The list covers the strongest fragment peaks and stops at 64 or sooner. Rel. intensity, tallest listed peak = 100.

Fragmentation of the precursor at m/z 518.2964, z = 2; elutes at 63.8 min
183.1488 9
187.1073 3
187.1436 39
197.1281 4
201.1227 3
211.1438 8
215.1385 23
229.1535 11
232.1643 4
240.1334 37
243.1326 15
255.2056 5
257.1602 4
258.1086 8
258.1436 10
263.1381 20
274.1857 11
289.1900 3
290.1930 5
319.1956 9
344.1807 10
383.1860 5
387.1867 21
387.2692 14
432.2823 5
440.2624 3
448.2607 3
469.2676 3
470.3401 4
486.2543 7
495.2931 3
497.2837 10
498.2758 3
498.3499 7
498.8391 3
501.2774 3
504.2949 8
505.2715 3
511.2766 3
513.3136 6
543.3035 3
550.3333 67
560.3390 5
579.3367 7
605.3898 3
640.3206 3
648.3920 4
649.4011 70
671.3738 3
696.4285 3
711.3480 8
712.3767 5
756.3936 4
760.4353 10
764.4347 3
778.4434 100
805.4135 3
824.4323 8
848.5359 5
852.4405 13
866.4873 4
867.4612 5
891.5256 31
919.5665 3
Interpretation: [+43.0058]-TLEVYLVR 99%
Modifications: carbamylation on the N-terminus
Chemical formula: C47H78N12O14
Bonds covered: 6 of 7
Organism: Homo sapiens
Stretches of unproven order: V7-R8
Fragment matches: 215.1385 [internal LE-CO], 240.1334 [b2-H2O], 243.1326 [internal LE], 257.1602 [y2-NH3], 258.1436 [b2], 263.1381 [internal VY], 274.1857 [y2], 387.1867 [b3], 387.2692 [y3], 486.2543 [b4], 550.3333 [y4], 649.4011 [y5], 760.4353 [y6-H2O], 778.4434 [y6], 891.5256 [y7]

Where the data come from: Sample species: Homo sapiens. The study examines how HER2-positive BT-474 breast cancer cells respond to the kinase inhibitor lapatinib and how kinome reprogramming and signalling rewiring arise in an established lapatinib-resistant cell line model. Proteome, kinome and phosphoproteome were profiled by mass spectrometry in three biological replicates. Recorded for this sample: strain: BT-474; material: cultured breast cancer cells; extract: full proteome, hydrophilic strong anion exchange fractionation; fraction: 8. Proteins were proteolysed with trypsin. The experiment used HCD for fragmentation.